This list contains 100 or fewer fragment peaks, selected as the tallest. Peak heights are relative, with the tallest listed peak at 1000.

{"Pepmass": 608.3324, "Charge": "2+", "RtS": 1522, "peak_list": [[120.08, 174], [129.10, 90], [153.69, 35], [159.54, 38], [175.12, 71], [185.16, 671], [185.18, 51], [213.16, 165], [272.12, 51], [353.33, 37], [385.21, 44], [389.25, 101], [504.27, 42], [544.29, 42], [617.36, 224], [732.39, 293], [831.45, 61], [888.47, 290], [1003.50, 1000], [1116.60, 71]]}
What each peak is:
1003.50 → y9
185.16 → a2
732.39 → y6
888.47 → y8
617.36 → y5
213.16 → b2
389.25 → y3
175.12 → y1
1116.60 → y10
831.45 → y7
272.12 → internal DGV
385.21 → b4
504.27 → y4
What it could be:
* VIDGVDLDTIR [0.99]
Molecular formula: C52H90N14O19
Calculated mass: 1214.6507 Da
Error: -0.3 ppm
Bond coverage: 9 of 10
Protein match: short-chain-enoyl-CoA hydratase (CPZ25_015200, A0A4P9CAJ7)
Protein positions: 37-47
Precursor neutral mass: 1214.650 Da
Order taken from the database: T9-I10

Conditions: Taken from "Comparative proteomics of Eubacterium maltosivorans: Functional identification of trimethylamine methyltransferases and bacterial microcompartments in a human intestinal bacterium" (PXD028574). The sample material stems from Eubacterium maltosivorans. Protease: trypsin. Run on Orbitrap Exploris 480, fragmented with HCD.